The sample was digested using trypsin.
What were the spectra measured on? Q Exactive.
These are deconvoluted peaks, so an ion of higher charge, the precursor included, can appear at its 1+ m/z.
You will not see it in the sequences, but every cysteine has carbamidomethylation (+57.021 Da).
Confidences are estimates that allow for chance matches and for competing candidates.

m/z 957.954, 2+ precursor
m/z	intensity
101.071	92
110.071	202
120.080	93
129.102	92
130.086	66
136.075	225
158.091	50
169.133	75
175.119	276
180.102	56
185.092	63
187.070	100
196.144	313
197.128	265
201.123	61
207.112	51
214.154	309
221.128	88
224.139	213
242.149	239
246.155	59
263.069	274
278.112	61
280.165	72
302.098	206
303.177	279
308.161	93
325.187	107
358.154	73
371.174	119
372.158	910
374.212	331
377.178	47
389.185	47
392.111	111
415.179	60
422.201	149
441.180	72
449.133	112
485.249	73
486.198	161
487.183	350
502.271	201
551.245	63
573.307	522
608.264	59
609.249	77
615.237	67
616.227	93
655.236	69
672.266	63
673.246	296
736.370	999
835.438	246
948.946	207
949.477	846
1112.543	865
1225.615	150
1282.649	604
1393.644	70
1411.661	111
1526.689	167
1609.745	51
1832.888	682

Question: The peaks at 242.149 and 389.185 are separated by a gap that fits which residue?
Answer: gap=147.036; residue=methionine (M) with oxidation; residue mass=147.035

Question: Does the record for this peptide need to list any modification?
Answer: Yes, specifically oxidation on M3.

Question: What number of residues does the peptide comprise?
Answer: Peptide length = 17 residues.

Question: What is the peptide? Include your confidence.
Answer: QLM[Oxidation]DEGLYNVYAQAGAR (high)

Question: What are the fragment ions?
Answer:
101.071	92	a1
110.071	202	?
120.080	93	?
129.102	92	?
130.086	66	?
136.075	225	immonium Y
158.091	50	y1-17
169.133	75	?
175.119	276	y1
180.102	56	?
185.092	63	?
187.070	100	int(EG)
196.144	313	?
197.128	265	?
201.123	61	?
207.112	51	?
214.154	309	a2
221.128	88	?
224.139	213	b2-18
242.149	239	b2
246.155	59	y2
263.069	274	int(M[Oxidation]D)
278.112	61	int(YN)
280.165	72	?
302.098	206	int(DEG)
303.177	279	y3
308.161	93	?
325.187	107	b3-64
358.154	73	?
371.174	119	b3-18
372.158	910	b3-17
374.212	331	y4
377.178	47	int(YNV)
389.185	47	b3
392.111	111	int(M[Oxidation]DE)
415.179	60	int(DEGL)
422.201	149	?
441.180	72	?
449.133	112	int(M[Oxidation]DEG)
485.249	73	y5-17
486.198	161	b4-18
487.183	350	b4-17
502.271	201	y5
551.245	63	?
573.307	522	y6
608.264	59	?
609.249	77	?
615.237	67	b5-18
616.227	93	b5-17
655.236	69	?
672.266	63	b6-18
673.246	296	b6-17
736.370	999	y7
835.438	246	y8
948.946	207	parent-18^2+
949.477	846	y9
1112.543	865	y10
1225.615	150	y11
1282.649	604	y12
1393.644	70	?
1411.661	111	?
1526.689	167	?
1609.745	51	y15-64
1832.888	682	?